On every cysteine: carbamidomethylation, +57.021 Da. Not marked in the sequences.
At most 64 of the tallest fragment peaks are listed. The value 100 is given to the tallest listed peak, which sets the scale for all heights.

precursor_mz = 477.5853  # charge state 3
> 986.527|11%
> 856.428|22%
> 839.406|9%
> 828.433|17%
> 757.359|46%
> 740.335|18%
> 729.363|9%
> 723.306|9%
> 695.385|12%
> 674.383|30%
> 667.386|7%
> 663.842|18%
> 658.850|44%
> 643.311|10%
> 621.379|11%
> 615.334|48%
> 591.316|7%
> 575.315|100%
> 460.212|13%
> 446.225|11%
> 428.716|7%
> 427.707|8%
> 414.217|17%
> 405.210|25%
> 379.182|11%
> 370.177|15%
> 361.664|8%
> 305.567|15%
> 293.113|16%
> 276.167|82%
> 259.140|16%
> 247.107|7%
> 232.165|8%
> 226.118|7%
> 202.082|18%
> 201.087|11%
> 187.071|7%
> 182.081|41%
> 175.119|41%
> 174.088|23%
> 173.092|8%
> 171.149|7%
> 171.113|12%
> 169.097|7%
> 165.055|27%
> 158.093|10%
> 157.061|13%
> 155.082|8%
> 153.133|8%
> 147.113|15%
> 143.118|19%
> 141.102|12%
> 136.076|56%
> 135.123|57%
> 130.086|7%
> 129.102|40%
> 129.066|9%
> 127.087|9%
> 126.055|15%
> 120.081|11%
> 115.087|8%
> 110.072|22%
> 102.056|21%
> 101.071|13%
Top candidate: NSSRPSQVVAETR - 99%
Mods: none
Theoretical neutral mass: 1429.7274 Da
Mass error: +4.7 ppm
Explained intensity: 55%
Protein: Elongation factor 2 (Eef2, P58252)
Location: 827-839
Taxon: Mus musculus
Observed mass: 1429.734 Da
Peptide ends: one end was not made by the enzyme
Labelled peaks:
> 986.527|11% y9
> 856.428|22% b8
> 839.406|9% b8-NH3
> 828.433|17% a8
> 757.359|46% b7
> 740.335|18% b7-NH3
> 729.363|9% a7
> 723.306|9% ?
> 695.385|12% ?
> 674.383|30% y6
> 667.386|7% ?
> 663.842|18% ?
> 658.850|44% y12++
> 643.311|10% ?
> 621.379|11% ?
> 615.334|48% y11++
> 591.316|7% ?
> 575.315|100% y5
> 460.212|13% ?
> 446.225|11% ?
> 428.716|7% b8++
> 427.707|8% ?
> 414.217|17% ?
> 405.210|25% y3
> 379.182|11% b7++
> 370.177|15% b7-H2O++
> 361.664|8% ?
> 305.567|15% ?
> 293.113|16% ?
> 276.167|82% y2
> 259.140|16% y2-NH3
> 247.107|7% ?
> 232.165|8% ?
> 226.118|7% ?
> 202.082|18% b2
> 201.087|11% internal-AE
> 187.071|7% ?
> 182.081|41% ?
> 175.119|41% y1
> 174.088|23% a2
> 173.092|8% internal-AE-CO
> 171.149|7% ?
> 171.113|12% internal-VA
> 169.097|7% ?
> 165.055|27% ?
> 158.093|10% y1-NH3
> 157.061|13% ?
> 155.082|8% ?
> 153.133|8% ?
> 147.113|15% ?
> 143.118|19% internal-VA-CO
> 141.102|12% ?
> 136.076|56% ?
> 135.123|57% ?
> 130.086|7% ?
> 129.102|40% ?
> 129.066|9% ?
> 127.087|9% ?
> 126.055|15% ?
> 120.081|11% ?
> 115.087|8% ?
> 110.072|22% ?
> 102.056|21% imm. E
> 101.071|13% imm. Q

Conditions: The sample was taken from Mus musculus. The peptides come from proteins digested with trypsin. Method used for fragmentation: HCD.